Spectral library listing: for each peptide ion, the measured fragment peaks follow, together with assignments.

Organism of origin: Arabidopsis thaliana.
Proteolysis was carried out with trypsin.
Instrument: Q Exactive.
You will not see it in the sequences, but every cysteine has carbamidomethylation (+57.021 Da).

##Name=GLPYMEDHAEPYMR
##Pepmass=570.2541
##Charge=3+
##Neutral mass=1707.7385
# mass	INTENSITY	Ion
120.081	9.1
129.102	16.8
136.076	38.6	imm Y
143.118	57.8	a2+
147.077	5.7
147.113	13.1
169.134	2.3
171.113	2.8	b2+
173.129	18.8
175.072	6.4
175.119	27.5	y1+
199.180	10.6
201.124	6.3
219.113	9.2
226.118	7.8
233.128	52.4	int. PY-CO
261.124	33.8	int. PY
267.116	13.0
270.145	37.7
288.154	5.1
361.247	9.6
373.152	8.0
387.149	13.8
452.212	10.5	y7++
463.182	5.7
481.193	2.5
485.308	6.6
524.307	10.1
549.248	5.5	y4-NH3+
566.277	100.0	y4+
636.236	6.2	int. PYMED
639.769	16.4	y10++
640.262	9.2
695.320	26.8	y5+
703.357	23.1
713.263	4.9
721.301	15.5	y11++
740.384	62.2
766.354	53.2	y6+
831.420	9.8
853.466	35.1
895.438	8.9
903.415	27.1	y7+
928.474	27.0
966.563	5.7
1018.443	8.6	y8+
1147.487	6.9	y9+
$$$$
Estimated confidence: confident, 99%

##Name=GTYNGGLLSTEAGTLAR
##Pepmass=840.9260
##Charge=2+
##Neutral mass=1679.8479
# mass	INTENSITY	Ion
120.081	8.9
129.103	22.7
136.076	64.5	imm Y
158.092	13.0	y1-NH3+
169.133	13.6
175.119	33.2	y1+
186.087	20.6
187.144	7.8
197.128	4.8
229.094	12.9	int. NGG
278.113	6.0	int. YN
285.156	46.2
304.129	7.2	b3-H2O+
311.172	2.2
342.177	2.1	int. NGGL
368.192	16.8
375.127	4.4
390.210	16.2
467.262	17.4
476.179	4.7	b5-NH3+
517.315	8.0	y5+
588.347	22.7	y6+
628.271	4.6
717.391	15.4	y7+
818.436	22.9	y8+
838.444	23.8
905.470	100.0	y9+
1018.553	76.3	y10+
1097.501	84.1
1131.638	18.4	y11+
1132.665	4.6
1165.594	16.6
1188.648	15.2	y12+
1245.687	29.3	y13+
1297.617	16.0
1359.728	12.5	y14+
1361.718	5.5
1396.697	13.7
$$$$
Estimated confidence: probable, 85%